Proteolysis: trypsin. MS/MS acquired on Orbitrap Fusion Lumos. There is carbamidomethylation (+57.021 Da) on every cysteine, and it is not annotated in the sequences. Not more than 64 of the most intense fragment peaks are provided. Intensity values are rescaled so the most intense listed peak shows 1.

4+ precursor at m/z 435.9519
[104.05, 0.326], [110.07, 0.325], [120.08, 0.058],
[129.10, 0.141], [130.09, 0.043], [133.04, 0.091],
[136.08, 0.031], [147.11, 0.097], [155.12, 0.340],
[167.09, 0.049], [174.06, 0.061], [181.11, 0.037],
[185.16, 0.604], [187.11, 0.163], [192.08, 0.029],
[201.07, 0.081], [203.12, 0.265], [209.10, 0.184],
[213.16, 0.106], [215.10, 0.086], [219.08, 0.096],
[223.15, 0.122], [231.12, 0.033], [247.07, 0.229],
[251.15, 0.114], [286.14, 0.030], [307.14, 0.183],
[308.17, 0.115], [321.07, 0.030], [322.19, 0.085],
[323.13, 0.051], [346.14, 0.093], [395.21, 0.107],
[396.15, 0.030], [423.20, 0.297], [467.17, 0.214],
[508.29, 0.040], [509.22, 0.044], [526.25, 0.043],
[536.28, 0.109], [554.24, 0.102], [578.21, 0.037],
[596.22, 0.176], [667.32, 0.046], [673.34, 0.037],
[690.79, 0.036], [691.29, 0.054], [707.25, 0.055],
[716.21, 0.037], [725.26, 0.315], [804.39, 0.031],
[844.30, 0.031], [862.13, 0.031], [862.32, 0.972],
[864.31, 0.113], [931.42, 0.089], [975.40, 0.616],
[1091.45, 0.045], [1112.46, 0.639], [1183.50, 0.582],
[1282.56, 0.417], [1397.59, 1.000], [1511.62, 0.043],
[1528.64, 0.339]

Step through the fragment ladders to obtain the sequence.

Taking the precursor at m/z 435.9519 with its charge of 4+, we get a neutral mass of 1739.778 Da.

y ladder, starting at 19.018 for water plus a proton, read from the C-terminus:
y1 147.11: +128.09 = K
y2 307.14: +160.03 = C(+57.02)
y3 467.17: +160.03 = C(+57.02)
y4 596.22: +129.05 = E
y5 725.26: +129.04 = E
y6 862.32: +137.06 = H
y7 975.40: +113.08 = L/I
y8 1112.46: +137.06 = H
y9 1183.50: +71.04 = A
y10 1282.56: +99.06 = V
y11 1397.59: +115.03 = D
y12 1528.64: +131.05 = M
Subtract the last y ion from the whole peptide (MH+): 212.15 = tentatively L/I + V, order unknown

So far the sequence reads [gap 212.15]MDVAHLHEECCK, with masses in place of the unread parts. Mass does not tell L from I, so L stands for either.

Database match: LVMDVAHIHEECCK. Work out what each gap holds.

212.15 Da is LV, whose residues add up to 212.152.
Whole peptide: calculated 1739.779 Da, measured 1739.778.

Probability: 0.99
Identified fragments: y1 +K 147.11, y2 +C 307.14, y3 +C 467.17, y4 +E 596.22, y5 +E 725.26, y6 +H 862.32, y7 +I 975.40, y8 +H 1112.46, y9 +A 1183.50, y10 +V 1282.56, y11 +D 1397.59, y12 +M 1528.64, b2 +LV 213.16, y1-H2O 129.10, y1-NH3 130.09, y4-H2O 578.21, y5-H2O 707.25, y6-H2O 844.30, y12-NH3 1511.62, a2 185.16, int. AH-CO 181.11, int. DV-CO 187.11, int. VM-CO 203.12, int. AH 209.10, int. DV 215.10, int. MD-CO 219.08, int. HI-CO 223.15, int. VM 231.12, int. MD 247.07, int. HI 251.15, int. DVA 286.14, int. VAH 308.17, int. CC 321.07, int. AHI 322.19, int. VMD 346.14, int. HEE 396.15, int. DVAH 423.20, Imm-M 104.05, Imm-H 110.07, Imm-C(cam) 133.04